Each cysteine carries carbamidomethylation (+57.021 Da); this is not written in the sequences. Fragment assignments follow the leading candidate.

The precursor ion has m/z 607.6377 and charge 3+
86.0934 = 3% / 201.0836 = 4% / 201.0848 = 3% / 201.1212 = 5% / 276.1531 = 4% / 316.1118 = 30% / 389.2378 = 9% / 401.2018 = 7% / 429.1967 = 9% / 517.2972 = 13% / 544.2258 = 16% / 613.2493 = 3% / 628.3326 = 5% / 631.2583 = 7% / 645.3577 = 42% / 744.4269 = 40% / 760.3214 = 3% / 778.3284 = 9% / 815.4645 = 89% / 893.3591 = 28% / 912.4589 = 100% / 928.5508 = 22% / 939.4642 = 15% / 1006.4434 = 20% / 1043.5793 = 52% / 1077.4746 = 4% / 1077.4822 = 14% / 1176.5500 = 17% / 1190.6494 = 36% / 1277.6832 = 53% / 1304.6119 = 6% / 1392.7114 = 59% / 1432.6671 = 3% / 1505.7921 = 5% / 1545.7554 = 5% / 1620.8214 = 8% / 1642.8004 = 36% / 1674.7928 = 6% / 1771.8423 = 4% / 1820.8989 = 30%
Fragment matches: b2 201.0848, y2 276.1531, b3 316.1118, y3 389.2378, a4 401.2018, b4 429.1967, y4 517.2972, b5 544.2258, b6-H2O 613.2493, y5-NH3 628.3326, b6 631.2583, y5 645.3577, y6 744.4269, b7-H2O 760.3214, b7 778.3284, y7 815.4645, b8 893.3591, y8 928.5508, b9 1006.4434, y9 1043.5793, b10 1077.4746, b11 1176.5500, y10 1190.6494, y11 1277.6832, b12 1304.6119, y12 1392.7114, b13 1432.6671, y13 1505.7921, b14 1545.7554, y14 1620.8214, b15 1674.7928, precursor 1820.8989
Top hit: AEDLDSFDIAVQQLEK - 99%
Calculated mass: 1819.8840 Da | Share of listed intensity explained: 78% | Bond coverage: 14 of 15 | Organism: Cuniculiplasma divulgatum | Measured neutral mass: 1819.891 Da | Stretches of unproven order: A1-E2

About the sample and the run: This one is from Cuniculiplasma divulgatum. The sample: strain: S5 (JCM 30642T); material: cells; medium: modified DSMZ medium 88. Proteolysis was carried out with trypsin.